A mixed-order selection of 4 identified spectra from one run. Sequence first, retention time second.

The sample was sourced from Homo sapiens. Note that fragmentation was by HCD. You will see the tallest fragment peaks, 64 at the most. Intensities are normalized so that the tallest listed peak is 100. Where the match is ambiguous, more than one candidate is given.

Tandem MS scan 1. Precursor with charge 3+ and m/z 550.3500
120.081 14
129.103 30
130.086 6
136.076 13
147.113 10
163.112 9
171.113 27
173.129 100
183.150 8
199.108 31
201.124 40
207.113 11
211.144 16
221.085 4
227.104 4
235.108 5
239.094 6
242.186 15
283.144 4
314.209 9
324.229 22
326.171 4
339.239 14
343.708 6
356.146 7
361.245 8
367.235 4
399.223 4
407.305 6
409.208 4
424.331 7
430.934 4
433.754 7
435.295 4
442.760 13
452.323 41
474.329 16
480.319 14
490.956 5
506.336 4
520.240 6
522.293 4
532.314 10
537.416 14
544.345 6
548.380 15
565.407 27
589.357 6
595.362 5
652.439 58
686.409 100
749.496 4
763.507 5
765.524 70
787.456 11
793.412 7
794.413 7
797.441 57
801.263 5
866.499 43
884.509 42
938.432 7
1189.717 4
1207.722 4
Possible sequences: {"SILKPLLPTPDLTLK": 0.90}
Peak labels:
120.081 14 ?
129.103 30 y1-H2O
130.086 6 y1-NH3
136.076 13 ?
147.113 10 y1
163.112 9 ?
171.113 27 int PT-CO
173.129 100 a2
183.150 8 int PL-CO
199.108 31 int PT
201.124 40 b2
207.113 11 ?
211.144 16 int PL
221.085 4 ?
227.104 4 ?
235.108 5 ?
239.094 6 ?
242.186 15 y2-H2O
283.144 4 ?
314.209 9 b3
324.229 22 int PLL
326.171 4 int PDL
339.239 14 int LKP
343.708 6 y6++
356.146 7 ?
361.245 8 y3
367.235 4 ?
399.223 4 ?
407.305 6 ?
409.208 4 ?
424.331 7 ?
430.934 4 ?
433.754 7 y8-H2O++
435.295 4 ?
442.760 13 y8++
452.323 41 int ILKP
474.329 16 y4
480.319 14 ?
490.956 5 ?
506.336 4 ?
520.240 6 ?
522.293 4 ?
532.314 10 ?
537.416 14 ?
544.345 6 prec-H2O+++
548.380 15 ?
565.407 27 ?
589.357 6 y5
595.362 5 y11-H2O++
652.439 58 b6
686.409 100 y6
749.496 4 ?
763.507 5 ?
765.524 70 b7
787.456 11 y7
793.412 7 ?
794.413 7 ?
797.441 57 ?
801.263 5 ?
866.499 43 y8-H2O
884.509 42 y8
938.432 7 ?
1189.717 4 y11-H2O
1207.722 4 y11
RT: 54.7 min

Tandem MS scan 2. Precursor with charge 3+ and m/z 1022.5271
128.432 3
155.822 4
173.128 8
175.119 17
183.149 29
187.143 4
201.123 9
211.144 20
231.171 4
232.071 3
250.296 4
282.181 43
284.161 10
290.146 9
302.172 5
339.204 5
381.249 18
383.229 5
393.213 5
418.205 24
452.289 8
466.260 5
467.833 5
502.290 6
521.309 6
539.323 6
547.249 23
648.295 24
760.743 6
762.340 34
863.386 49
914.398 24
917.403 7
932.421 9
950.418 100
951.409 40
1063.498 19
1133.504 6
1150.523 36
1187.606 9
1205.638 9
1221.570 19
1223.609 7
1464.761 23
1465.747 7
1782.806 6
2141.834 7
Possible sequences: {"SLTVTTGM(ox)TTTLLQPIAVASLSTNTEQDR": 0.99}
Peak labels:
128.432 3 ?
155.822 4 ?
173.128 8 a2
175.119 17 y1
183.149 29 int PI-CO
187.143 4 ?
201.123 9 b2
211.144 20 int PI
231.171 4 ?
232.071 3 ?
250.296 4 ?
282.181 43 int PIA
284.161 10 b3-H2O
290.146 9 y2
302.172 5 b3
339.204 5 int LQP
381.249 18 int PIAV
383.229 5 b4-H2O
393.213 5 ?
418.205 24 y3
452.289 8 int LLQP
466.260 5 ?
467.833 5 ?
502.290 6 b5
521.309 6 ?
539.323 6 int PIAVAS
547.249 23 y4
648.295 24 y5
760.743 6 ?
762.340 34 y6
863.386 49 y7
914.398 24 ?
917.403 7 ?
932.421 9 ?
950.418 100 y8
951.409 40 ?
1063.498 19 y9
1133.504 6 y10-NH3
1150.523 36 y10
1187.606 9 ?
1205.638 9 ?
1221.570 19 y11
1223.609 7 b12
1464.761 23 b14
1465.747 7 ?
1782.806 6 ?
2141.834 7 ?
RT: 55.7 min

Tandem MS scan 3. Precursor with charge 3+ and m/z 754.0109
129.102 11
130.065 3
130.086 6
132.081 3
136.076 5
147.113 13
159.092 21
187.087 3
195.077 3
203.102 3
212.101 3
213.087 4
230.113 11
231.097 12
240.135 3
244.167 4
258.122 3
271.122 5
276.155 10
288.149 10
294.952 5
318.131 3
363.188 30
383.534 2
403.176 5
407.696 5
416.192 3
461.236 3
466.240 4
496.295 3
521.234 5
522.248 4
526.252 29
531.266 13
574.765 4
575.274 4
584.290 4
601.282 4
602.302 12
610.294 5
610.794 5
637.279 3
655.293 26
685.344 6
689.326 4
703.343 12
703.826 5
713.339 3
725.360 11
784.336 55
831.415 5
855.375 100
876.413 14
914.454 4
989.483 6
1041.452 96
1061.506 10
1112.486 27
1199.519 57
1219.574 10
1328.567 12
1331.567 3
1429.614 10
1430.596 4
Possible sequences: {"MRDKATQTESAWAEEYSEK": 0.99}
Peak labels:
129.102 11 y1-H2O
130.065 3 ?
130.086 6 y1-NH3
132.081 3 ?
136.076 5 immonium Y
147.113 13 y1
159.092 21 immonium W
187.087 3 ?
195.077 3 ?
203.102 3 int TE-CO
212.101 3 int TQ-H2O
213.087 4 int TE-H2O
230.113 11 int TQ
231.097 12 int TE
240.135 3 ?
244.167 4 ?
258.122 3 int AW
271.122 5 b2-NH3
276.155 10 y2
288.149 10 b2
294.952 5 ?
318.131 3 int TES
363.188 30 y3
383.534 2 ?
403.176 5 b3
407.696 5 b7-NH3++
416.192 3 int SAWA
461.236 3 ?
466.240 4 ?
496.295 3 ?
521.234 5 y8++
522.248 4 b9-H2O++
526.252 29 y4
531.266 13 b4
574.765 4 b10++
575.274 4 ?
584.290 4 ?
601.282 4 b11-H2O++
602.302 12 b5
610.294 5 b11++
610.794 5 b11++ 13C
637.279 3 y5-H2O
655.293 26 y5
685.344 6 b6-H2O
689.326 4 ?
703.343 12 ?
703.826 5 ?
713.339 3 ?
725.360 11 ?
784.336 55 y6
831.415 5 b7
855.375 100 y7
876.413 14 ?
914.454 4 b8-H2O
989.483 6 ?
1041.452 96 y8
1061.506 10 b9
1112.486 27 y9
1199.519 57 y10
1219.574 10 b11
1328.567 12 y11
1331.567 3 ?
1429.614 10 y12
1430.596 4 ?
RT: 35.7 min

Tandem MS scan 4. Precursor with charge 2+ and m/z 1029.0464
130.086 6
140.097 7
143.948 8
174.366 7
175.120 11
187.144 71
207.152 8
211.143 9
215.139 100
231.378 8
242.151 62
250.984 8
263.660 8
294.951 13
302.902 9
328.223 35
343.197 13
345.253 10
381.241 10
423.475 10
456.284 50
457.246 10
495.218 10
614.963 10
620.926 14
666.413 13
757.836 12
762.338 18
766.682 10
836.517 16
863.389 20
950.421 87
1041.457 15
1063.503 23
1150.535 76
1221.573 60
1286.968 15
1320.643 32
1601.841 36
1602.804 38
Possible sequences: {"TLLQPIAVASLSTNTEQDR": 0.99}
Peak labels:
130.086 6 ?
140.097 7 ?
143.948 8 ?
174.366 7 ?
175.120 11 y1
187.144 71 a2
207.152 8 ?
211.143 9 int PI
215.139 100 b2
231.378 8 ?
242.151 62 int LQ
250.984 8 ?
263.660 8 ?
294.951 13 ?
302.902 9 ?
328.223 35 b3
343.197 13 ?
345.253 10 ?
381.241 10 ?
423.475 10 ?
456.284 50 b4
457.246 10 ?
495.218 10 ?
614.963 10 ?
620.926 14 ?
666.413 13 b6
757.836 12 ?
762.338 18 y6
766.682 10 ?
836.517 16 b8
863.389 20 y7
950.421 87 y8
1041.457 15 ?
1063.503 23 y9
1150.535 76 y10
1221.573 60 y11
1286.968 15 ?
1320.643 32 y12
1601.841 36 ?
1602.804 38 ?
RT: 50.5 min